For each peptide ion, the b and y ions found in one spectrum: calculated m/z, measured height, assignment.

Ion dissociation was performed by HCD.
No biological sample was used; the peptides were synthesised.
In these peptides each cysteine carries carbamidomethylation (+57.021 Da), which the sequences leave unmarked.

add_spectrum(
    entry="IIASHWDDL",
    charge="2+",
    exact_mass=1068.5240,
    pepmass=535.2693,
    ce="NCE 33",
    ions=[(843.3632, 999, "y7"), (685.2940, 470, "y5"), (227.1754, 360, "b2"), (956.4472, 340, "y8"), (772.3260, 210, "y6"), (938.4366, 200, "b8"), (132.1019, 170, "y1"), (548.2351, 110, "y4"), (247.1288, 90, "y2"), (823.4097, 50, "b7"), (522.3035, 40, "b5"), (708.3828, 30, "b6"), (298.2125, 20, "b3")]
)

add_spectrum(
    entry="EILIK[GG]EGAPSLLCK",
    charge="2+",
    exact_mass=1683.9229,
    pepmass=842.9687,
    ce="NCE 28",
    ions=[(974.4976, 999, "y9"), (1216.6354, 949, "y10"), (717.3964, 929, "y6"), (845.4550, 809, "y8"), (356.2180, 729, "b3"), (665.3634, 519, "y11++"), (721.9054, 480, "y12++"), (608.8214, 430, "y10++"), (243.1339, 400, "b2"), (307.1435, 400, "y2"), (1329.7195, 250, "y11"), (469.3021, 190, "b4"), (420.2275, 180, "y3"), (788.4335, 170, "y7"), (968.5411, 140, "b8"), (711.4399, 110, "b5"), (840.4825, 110, "b6"), (147.1128, 80, "y1"), (1442.8036, 80, "y12"), (533.3116, 60, "y4"), (1378.7941, 60, "b12"), (1265.7100, 50, "b11"), (620.3436, 40, "y5"), (778.4474, 30, "y13++")]
)

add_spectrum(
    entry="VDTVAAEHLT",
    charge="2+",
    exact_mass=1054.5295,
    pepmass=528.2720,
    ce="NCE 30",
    ions=[(641.3253, 999, "y6"), (215.1026, 500, "b2"), (316.1503, 400, "b3"), (841.4414, 380, "y8"), (740.3937, 270, "y7"), (570.2882, 250, "y5"), (370.2085, 240, "y3"), (956.4683, 210, "y9"), (120.0655, 120, "y1"), (499.2511, 100, "y4"), (415.2187, 40, "b4"), (370.7005, 30, "y7++"), (421.2243, 30, "y8++"), (486.2558, 30, "b5"), (233.1496, 20, "y2")]
)

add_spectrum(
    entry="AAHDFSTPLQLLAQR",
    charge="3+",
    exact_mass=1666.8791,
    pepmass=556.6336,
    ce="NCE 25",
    ions=[(487.2987, 999, "y4"), (600.3828, 929, "y5"), (374.2146, 799, "y3"), (728.4413, 639, "y6"), (469.7927, 579, "y8++"), (534.7591, 559, "b10++"), (730.3155, 460, "b7"), (414.1878, 410, "b8++"), (591.3011, 410, "b11++"), (470.7298, 210, "b9++"), (940.4523, 200, "b9"), (1068.5109, 170, "b10"), (303.1775, 140, "y2"), (364.7243, 130, "y6++"), (300.6950, 90, "y5++"), (542.2358, 80, "b5"), (175.1190, 70, "y1"), (841.5254, 70, "y7"), (629.2678, 60, "b6"), (244.1530, 50, "y4++"), (647.8431, 50, "b12++"), (938.5782, 40, "y8"), (1181.5950, 40, "b11"), (395.1674, 30, "b4"), (280.1404, 20, "b3"), (365.6614, 20, "b7++"), (683.3617, 10, "b13++")]
)

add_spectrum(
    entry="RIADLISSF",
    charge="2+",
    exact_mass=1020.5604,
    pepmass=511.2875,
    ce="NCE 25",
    ions=[(682.4246, 999, "b6"), (769.4567, 579, "b7"), (166.0863, 559, "y1"), (253.1183, 559, "y2"), (569.3406, 440, "b5"), (856.4887, 370, "b8"), (340.1503, 240, "y3"), (341.7159, 100, "b6++"), (456.2565, 80, "b4"), (385.2320, 70, "b7++"), (285.1739, 20, "b5++"), (453.2344, 20, "y4"), (341.2296, 10, "b3")]
)